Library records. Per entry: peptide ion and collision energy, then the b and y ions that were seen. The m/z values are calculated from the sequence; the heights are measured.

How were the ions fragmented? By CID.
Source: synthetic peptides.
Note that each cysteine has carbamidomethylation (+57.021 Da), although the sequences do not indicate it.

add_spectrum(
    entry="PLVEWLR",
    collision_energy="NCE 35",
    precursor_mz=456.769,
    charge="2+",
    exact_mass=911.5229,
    msms={175.119: (2, "y1+"), 211.144: (30, "b2+"), 288.203: (3, "y2+"), 310.213: (9, "b3+"), 439.255: (7, "b4+"), 474.282: (14, "y3+"), 603.325: (36, "y4+"), 625.334: (2, "b5+"), 702.393: (100, "y5+"), 738.419: (2, "b6+"), 815.477: (14, "y6+")}
)

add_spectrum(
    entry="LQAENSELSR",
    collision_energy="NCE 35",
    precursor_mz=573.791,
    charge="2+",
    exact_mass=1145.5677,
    msms={242.150: (23, "b2+"), 262.151: (4, "y2+"), 313.187: (7, "b3+"), 375.235: (5, "y3+"), 442.230: (5, "b4+"), 504.278: (4, "y4+"), 517.249: (10, "y9++"), 556.273: (17, "b5+"), 591.310: (7, "y5+"), 643.305: (1, "b6+"), 705.353: (13, "y6+"), 772.347: (2, "b7+"), 834.395: (17, "y7+"), 885.431: (2, "b8+"), 905.432: (100, "y8+"), 972.463: (1, "b9+")}
)

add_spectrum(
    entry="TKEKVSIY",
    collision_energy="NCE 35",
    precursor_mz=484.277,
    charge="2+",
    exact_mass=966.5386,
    msms={182.081: (41, "y1+"), 230.150: (27, "b2+"), 295.165: (9, "y2+"), 337.198: (1, "b6++"), 359.193: (13, "b3+"), 369.705: (3, "y6++"), 382.197: (3, "y3+"), 393.740: (48, "b7++"), 433.753: (20, "y7++"), 586.356: (15, "b5+"), 609.361: (16, "y5+"), 673.388: (10, "b6+"), 738.403: (100, "y6+"), 786.472: (62, "b7+"), 866.498: (1, "y7+")}
)

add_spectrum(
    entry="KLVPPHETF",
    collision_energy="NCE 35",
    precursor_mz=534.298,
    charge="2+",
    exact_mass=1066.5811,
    msms={166.086: (3, "y1+"), 242.186: (3, "b2+"), 267.134: (4, "y2+"), 336.713: (2, "b6++"), 341.255: (41, "b3+"), 396.177: (2, "y3+"), 401.235: (8, "b7++"), 438.307: (4, "b4+"), 451.758: (34, "b8++"), 630.288: (4, "y5+"), 672.419: (6, "b6+"), 727.341: (100, "y6+"), 801.462: (6, "b7+"), 826.409: (9, "y7+"), 902.509: (2, "b8+"), 939.493: (6, "y8+")}
)

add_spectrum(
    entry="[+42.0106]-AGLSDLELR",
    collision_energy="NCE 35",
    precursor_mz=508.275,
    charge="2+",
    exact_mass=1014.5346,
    msms={171.076: (1, "b2+"), 175.119: (6, "y1+"), 284.160: (33, "b3+"), 288.203: (13, "y2+"), 371.193: (16, "b4+"), 417.246: (16, "y3+"), 423.240: (4, "y7++"), 451.751: (25, "y8++"), 486.219: (7, "b5+"), 530.330: (9, "y4+"), 599.304: (15, "b6+"), 645.357: (23, "y5+"), 728.346: (13, "b7+"), 732.389: (100, "y6+"), 841.430: (11, "b8+"), 902.494: (2, "y8+")}
)

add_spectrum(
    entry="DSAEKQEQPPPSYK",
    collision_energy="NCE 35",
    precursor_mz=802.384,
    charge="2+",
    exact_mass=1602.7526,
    msms={310.176: (3, "y2+"), 397.208: (2, "y3+"), 403.146: (5, "b4+"), 494.261: (10, "y4+"), 531.241: (2, "b5+"), 591.314: (22, "y5+"), 601.314: (11, "y10++"), 659.299: (8, "b6+"), 665.836: (5, "y11++"), 688.366: (100, "y6+"), 701.354: (7, "y12++"), 729.331: (1, "b13++"), 744.870: (36, "y13++"), 788.342: (10, "b7+"), 816.425: (2, "y7+"), 916.401: (39, "b8+"), 945.468: (13, "y8+"), 1013.453: (6, "b9+"), 1073.526: (18, "y9+"), 1110.506: (3, "b10+"), 1201.621: (7, "y10+"), 1207.559: (1, "b11+"), 1294.591: (3, "b12+"), 1330.664: (1, "y11+"), 1457.654: (3, "b13+")}
)

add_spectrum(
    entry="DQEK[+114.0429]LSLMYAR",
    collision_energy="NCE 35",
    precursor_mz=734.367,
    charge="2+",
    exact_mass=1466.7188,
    msms={244.093: (9, "b2+"), 246.156: (12, "y2+"), 373.135: (13, "b3+"), 409.219: (54, "y3+"), 540.260: (71, "y4+"), 548.303: (9, "y8++"), 611.792: (2, "b9++"), 612.824: (26, "y9++"), 615.273: (24, "b4+"), 653.344: (42, "y5+"), 676.853: (20, "y10++"), 728.357: (3, "b5+"), 740.376: (95, "y6+"), 815.389: (16, "b6+"), 853.460: (100, "y7+"), 928.473: (30, "b7+"), 1059.514: (26, "b8+"), 1095.598: (32, "y8+"), 1222.577: (20, "b9+"), 1224.641: (16, "y9+"), 1293.614: (14, "b10+")}
)

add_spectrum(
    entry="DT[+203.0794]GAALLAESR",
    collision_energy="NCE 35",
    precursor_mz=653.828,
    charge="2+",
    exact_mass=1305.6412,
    msms={262.151: (26, "y2+"), 344.703: (26, "y6++"), 391.194: (51, "y3+"), 415.740: (31, "y8++"), 420.161: (4, "b2+"), 444.251: (6, "y9++"), 462.231: (100, "y4+"), 548.220: (5, "b4+"), 575.315: (67, "y5+"), 596.314: (1, "y10++"), 619.257: (4, "b5+"), 688.399: (48, "y6+"), 732.341: (2, "b6+"), 759.436: (52, "y7+"), 830.473: (5, "y8+"), 845.425: (3, "b7+"), 887.495: (33, "y9+"), 916.462: (1, "b8+"), 1045.505: (2, "b9+")}
)

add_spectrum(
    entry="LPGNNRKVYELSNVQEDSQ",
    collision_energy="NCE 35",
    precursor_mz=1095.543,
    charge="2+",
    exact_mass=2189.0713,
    msms={478.178: (2, "y4+"), 586.315: (2, "b10++"), 606.237: (7, "y5+"), 652.353: (4, "b6+"), 705.305: (3, "y6+"), 743.394: (5, "b13++"), 780.448: (8, "b7+"), 792.928: (3, "b14++"), 819.348: (4, "y7+"), 847.921: (4, "y14++"), 856.958: (11, "b15++"), 879.516: (27, "b8+"), 904.942: (2, "y15++"), 906.380: (5, "y8+"), 921.479: (19, "b16++"), 961.964: (13, "y16++"), 978.992: (100, "b17++"), 990.474: (52, "y17++"), 1019.464: (8, "y9+"), 1022.508: (29, "b18++"), 1039.001: (22, "y18++"), 1042.579: (18, "b9+"), 1148.507: (3, "y10+"), 1171.622: (27, "b10+"), 1284.706: (19, "b11+"), 1311.570: (7, "y11+"), 1371.738: (6, "b12+"), 1410.638: (2, "y12+"), 1485.781: (8, "b13+"), 1538.733: (4, "y13+"), 1584.849: (19, "b14+"), 1694.834: (2, "y14+"), 1712.908: (2, "b15+"), 1808.877: (1, "y15+")}
)

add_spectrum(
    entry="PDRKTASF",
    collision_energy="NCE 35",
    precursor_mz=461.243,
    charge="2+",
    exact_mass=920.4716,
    msms={166.086: (15, "y1+"), 213.087: (12, "b2+"), 249.145: (12, "b4++"), 253.118: (18, "y2+"), 324.155: (6, "y3+"), 335.188: (15, "b6++"), 355.203: (97, "y6++"), 369.188: (27, "b3+"), 378.704: (100, "b7++"), 412.717: (15, "y7++"), 497.283: (9, "b4+"), 553.298: (6, "y5+"), 598.331: (6, "b5+"), 669.368: (27, "b6+"), 709.399: (12, "y6+"), 756.400: (9, "b7+")}
)

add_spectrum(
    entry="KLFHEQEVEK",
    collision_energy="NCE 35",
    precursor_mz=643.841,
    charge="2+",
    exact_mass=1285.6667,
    msms={242.186: (7, "b2+"), 276.155: (10, "y2+"), 375.224: (19, "y3+"), 389.255: (9, "b3+"), 392.211: (1, "b6++"), 449.717: (34, "y7++"), 456.732: (7, "b7++"), 504.266: (9, "y4+"), 506.267: (19, "b8++"), 523.251: (71, "y8++"), 526.314: (24, "b4+"), 570.788: (32, "b9++"), 579.793: (100, "y9++"), 632.325: (24, "y5+"), 655.356: (16, "b5+"), 761.368: (50, "y6+"), 783.415: (8, "b6+"), 898.427: (77, "y7+"), 912.457: (32, "b7+"), 1011.526: (49, "b8+"), 1045.495: (77, "y8+"), 1140.568: (58, "b9+"), 1158.579: (37, "y9+")}
)

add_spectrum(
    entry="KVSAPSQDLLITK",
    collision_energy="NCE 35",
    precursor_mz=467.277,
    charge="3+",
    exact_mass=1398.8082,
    msms={147.113: (5, "y1+"), 228.171: (5, "b2+"), 242.150: (10, "b5++"), 248.160: (20, "y2+"), 285.666: (22, "b6++"), 294.210: (8, "y5++"), 315.203: (8, "b3+"), 349.695: (25, "b7++"), 351.723: (10, "y6++"), 361.245: (38, "y3+"), 386.240: (55, "b4+"), 407.209: (30, "b8++"), 415.753: (35, "y7++"), 459.269: (5, "y8++"), 474.329: (50, "y4+"), 483.293: (2, "b5+"), 507.795: (18, "y9++"), 520.293: (32, "b10++"), 543.314: (5, "y10++"), 570.325: (20, "b6+"), 576.835: (30, "b11++"), 586.830: (5, "y11++"), 587.413: (35, "y5+"), 627.359: (40, "b12++"), 636.364: (5, "y12++"), 698.383: (5, "b7+"), 702.440: (100, "y6+"), 813.410: (5, "b8+"), 830.498: (10, "y7+"), 917.530: (2, "y8+")}
)